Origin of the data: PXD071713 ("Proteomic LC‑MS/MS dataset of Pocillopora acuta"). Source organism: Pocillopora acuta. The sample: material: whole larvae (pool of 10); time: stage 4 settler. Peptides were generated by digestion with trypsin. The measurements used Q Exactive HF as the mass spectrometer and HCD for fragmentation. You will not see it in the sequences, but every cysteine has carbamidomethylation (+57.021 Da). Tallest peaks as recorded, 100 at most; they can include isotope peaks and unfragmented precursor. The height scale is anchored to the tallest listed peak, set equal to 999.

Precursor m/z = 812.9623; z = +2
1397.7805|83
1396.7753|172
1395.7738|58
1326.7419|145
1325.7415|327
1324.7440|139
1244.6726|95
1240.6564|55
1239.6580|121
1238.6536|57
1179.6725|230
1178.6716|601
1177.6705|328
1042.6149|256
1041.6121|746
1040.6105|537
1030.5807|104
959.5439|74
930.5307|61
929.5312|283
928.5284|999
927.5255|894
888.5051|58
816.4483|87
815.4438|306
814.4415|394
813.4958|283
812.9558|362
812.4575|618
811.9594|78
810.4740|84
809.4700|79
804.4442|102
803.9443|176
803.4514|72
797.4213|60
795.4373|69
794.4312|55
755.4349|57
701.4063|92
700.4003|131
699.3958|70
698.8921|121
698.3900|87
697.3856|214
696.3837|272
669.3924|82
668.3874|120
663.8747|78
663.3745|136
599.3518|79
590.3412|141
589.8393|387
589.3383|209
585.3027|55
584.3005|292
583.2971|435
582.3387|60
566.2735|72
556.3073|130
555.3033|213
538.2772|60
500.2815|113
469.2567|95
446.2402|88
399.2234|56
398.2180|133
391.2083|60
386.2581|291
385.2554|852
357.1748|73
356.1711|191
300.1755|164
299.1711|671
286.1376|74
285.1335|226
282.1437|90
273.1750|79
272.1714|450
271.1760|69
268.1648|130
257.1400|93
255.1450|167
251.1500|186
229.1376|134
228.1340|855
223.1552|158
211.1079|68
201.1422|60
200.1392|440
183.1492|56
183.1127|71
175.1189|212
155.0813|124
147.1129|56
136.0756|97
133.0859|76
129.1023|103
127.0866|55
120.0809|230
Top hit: GPLLDVAASLGLEIEK 90%
Modified residues: none
Monoisotopic mass: 1623.9083 Da
Precursor error: +1.1 ppm
Bond coverage: 7 of 15
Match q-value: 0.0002
Observed mass: 1623.910 Da
Residues whose order the peaks leave open: G1-P2, D5-V6, S9-E15
Peak assignments: 147.1129 y(1) +K | 888.5051 y(8) | 959.5439 y(9) +A | 1030.5807 y(10) +A | 1244.6726 y(12) +DV | 155.0813 b(2) +GP | 268.1648 b(3) +L | 129.1023 y(1)-H2O | 127.0866 a(2)